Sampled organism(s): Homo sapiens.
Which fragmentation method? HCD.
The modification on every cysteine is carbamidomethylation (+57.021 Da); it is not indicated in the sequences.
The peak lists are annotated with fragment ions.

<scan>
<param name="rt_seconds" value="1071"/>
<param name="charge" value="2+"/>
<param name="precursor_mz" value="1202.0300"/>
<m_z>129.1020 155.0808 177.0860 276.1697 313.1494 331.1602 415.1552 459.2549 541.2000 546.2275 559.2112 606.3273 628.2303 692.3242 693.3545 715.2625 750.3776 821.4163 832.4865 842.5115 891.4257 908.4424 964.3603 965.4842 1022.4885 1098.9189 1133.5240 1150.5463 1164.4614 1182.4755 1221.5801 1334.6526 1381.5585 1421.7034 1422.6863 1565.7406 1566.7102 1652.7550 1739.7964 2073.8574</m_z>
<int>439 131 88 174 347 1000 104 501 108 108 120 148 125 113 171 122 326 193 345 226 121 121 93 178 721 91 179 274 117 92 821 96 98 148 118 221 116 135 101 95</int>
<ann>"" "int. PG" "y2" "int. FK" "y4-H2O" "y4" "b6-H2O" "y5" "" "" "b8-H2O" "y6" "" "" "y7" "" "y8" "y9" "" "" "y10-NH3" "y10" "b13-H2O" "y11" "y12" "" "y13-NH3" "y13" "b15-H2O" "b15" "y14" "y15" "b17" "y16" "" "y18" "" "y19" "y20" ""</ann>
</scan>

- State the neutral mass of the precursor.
  The m/z less the proton mass (1.00728), all multiplied by 2, is 2402.045 Da.

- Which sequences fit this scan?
  SSGGGSSGSSSGSSIAQGGSAGSFKPGTG, 99%

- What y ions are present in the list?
  y2, y4, y5, y6, y7, y8, y9, y10, y11, y12, y13, y14, y15, y16, y18, y19 and y20.

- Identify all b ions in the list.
  b15 and b17.

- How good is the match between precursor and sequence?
  Against the calculated m/z of 1202.0364, the error is -5.3 ppm.